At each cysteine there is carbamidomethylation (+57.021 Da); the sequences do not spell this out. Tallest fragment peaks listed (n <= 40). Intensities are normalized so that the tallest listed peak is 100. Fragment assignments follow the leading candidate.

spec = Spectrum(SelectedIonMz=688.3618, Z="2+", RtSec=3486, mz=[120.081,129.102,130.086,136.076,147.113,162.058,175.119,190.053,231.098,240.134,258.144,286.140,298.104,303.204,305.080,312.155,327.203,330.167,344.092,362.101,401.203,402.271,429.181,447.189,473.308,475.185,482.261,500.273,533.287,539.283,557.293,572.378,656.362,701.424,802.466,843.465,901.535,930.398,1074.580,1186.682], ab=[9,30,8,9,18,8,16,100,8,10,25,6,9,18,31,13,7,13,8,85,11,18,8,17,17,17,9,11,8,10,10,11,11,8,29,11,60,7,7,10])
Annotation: 147.113 y1, 303.204 y3, 402.271 y4, 473.308 y5, 572.378 y6, 701.424 y7, 802.466 y8, 901.535 y9, 190.053 b1, 305.080 b2, 362.101 b3, 475.185 b4, 129.102 y1-H2O, 130.086 y1-NH3, 298.104 b3-CH4SO, 344.092 b3-H2O, 162.058 a1, 447.189 a4, 656.362 prec-CH4SO^2+, 231.098 int(TE), 286.140 int(DGI), 312.155 int(VTE-H2O), 327.203 int(VAVG), 330.167 int(VTE), 401.203 int(TEVA)
Top candidate: (+42.01)-M(+15.99)DGIVTEVAVGVK [99%]
Modified residues: acetylation on the N-terminus and oxidation on M1; Formula: C59H102N14O21S; Precursor mass error: +1.9 ppm; Explained intensity: 78%; Bonds covered: 11 of 12; Taxon: Homo sapiens; Precursor neutral mass: 1374.709 Da; Stretches of unproven order: G11-V12

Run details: Sample species: Homo sapiens. Recorded for this sample: clinical group: histologically normal; time: fetal; material: ovary; extract: basic reversed-phase peptide fractionation; method: basic reversed-phase fractionation, LTQ Orbitrap Elite; fraction: 12. The digesting enzyme was trypsin. Ion dissociation was performed by HCD.